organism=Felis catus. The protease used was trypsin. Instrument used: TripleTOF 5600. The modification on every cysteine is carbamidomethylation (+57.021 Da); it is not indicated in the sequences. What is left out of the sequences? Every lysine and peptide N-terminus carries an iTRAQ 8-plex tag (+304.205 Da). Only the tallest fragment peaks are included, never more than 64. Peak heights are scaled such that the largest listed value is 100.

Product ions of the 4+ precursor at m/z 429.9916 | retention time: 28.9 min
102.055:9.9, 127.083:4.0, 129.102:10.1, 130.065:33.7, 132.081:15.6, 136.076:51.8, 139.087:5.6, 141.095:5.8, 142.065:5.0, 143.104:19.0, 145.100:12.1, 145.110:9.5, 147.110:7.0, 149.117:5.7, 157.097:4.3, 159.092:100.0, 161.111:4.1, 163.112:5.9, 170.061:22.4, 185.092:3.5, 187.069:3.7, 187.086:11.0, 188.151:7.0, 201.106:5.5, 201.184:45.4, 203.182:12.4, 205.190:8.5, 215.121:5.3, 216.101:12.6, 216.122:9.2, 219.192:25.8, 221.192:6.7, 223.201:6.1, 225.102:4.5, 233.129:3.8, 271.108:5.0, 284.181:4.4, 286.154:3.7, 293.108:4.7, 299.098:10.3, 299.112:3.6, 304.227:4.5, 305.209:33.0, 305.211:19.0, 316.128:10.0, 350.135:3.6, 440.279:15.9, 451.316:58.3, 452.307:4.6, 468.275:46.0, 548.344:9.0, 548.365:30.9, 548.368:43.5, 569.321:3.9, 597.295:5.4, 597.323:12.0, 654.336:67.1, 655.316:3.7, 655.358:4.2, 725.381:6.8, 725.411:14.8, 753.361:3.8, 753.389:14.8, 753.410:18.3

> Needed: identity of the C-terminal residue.
Lysine, K.

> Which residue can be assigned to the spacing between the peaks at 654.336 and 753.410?
Between the peaks lies a gap of 99.074, matching valine (V), for which the residue mass is 99.068.

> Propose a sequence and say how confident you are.
* YEGVWETPK 0.99

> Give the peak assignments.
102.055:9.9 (immonium E), 127.083:4.0 (?), 129.102:10.1 (int. GV-28), 130.065:33.7 (?), 132.081:15.6 (?), 136.076:51.8 (immonium Y), 139.087:5.6 (?), 141.095:5.8 (?), 142.065:5.0 (?), 143.104:19.0 (?), 145.100:12.1 (?), 145.110:9.5 (?), 147.110:7.0 (?), 149.117:5.7 (?), 157.097:4.3 (int. GV), 159.092:100.0 (immonium W), 161.111:4.1 (?), 163.112:5.9 (?), 170.061:22.4 (?), 185.092:3.5 (?), 187.069:3.7 (int. EG), 187.086:11.0 (?), 188.151:7.0 (?), 201.106:5.5 (?), 201.184:45.4 (?), 203.182:12.4 (?), 205.190:8.5 (?), 215.121:5.3 (?), 216.101:12.6 (?), 216.122:9.2 (?), 219.192:25.8 (?), 221.192:6.7 (?), 223.201:6.1 (?), 225.102:4.5 (?), 233.129:3.8 (?), 271.108:5.0 (?), 284.181:4.4 (?), 286.154:3.7 (int. VW), 293.108:4.7 (?), 299.098:10.3 (?), 299.112:3.6 (?), 304.227:4.5 (?), 305.209:33.0 (?), 305.211:19.0 (whole tag), 316.128:10.0 (int. WE), 350.135:3.6 (?), 440.279:15.9 (a1), 451.316:58.3 (y1), 452.307:4.6 (?), 468.275:46.0 (b1), 548.344:9.0 (?), 548.365:30.9 (?), 548.368:43.5 (y2), 569.321:3.9 (a2), 597.295:5.4 (?), 597.323:12.0 (b2), 654.336:67.1 (b3), 655.316:3.7 (?), 655.358:4.2 (?), 725.381:6.8 (?), 725.411:14.8 (a4), 753.361:3.8 (?), 753.389:14.8 (?), 753.410:18.3 (b4)

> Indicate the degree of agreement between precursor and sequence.
Against the calculated m/z of 429.9909, the error is +1.7 ppm.

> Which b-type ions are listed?
b1, b2, b3 and b4.

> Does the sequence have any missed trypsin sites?
There are none.

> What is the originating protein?
Indoleamine 2,3-dioxygenase 1 (IDO1, A0ABI7ZWV3), residues 253 to 261.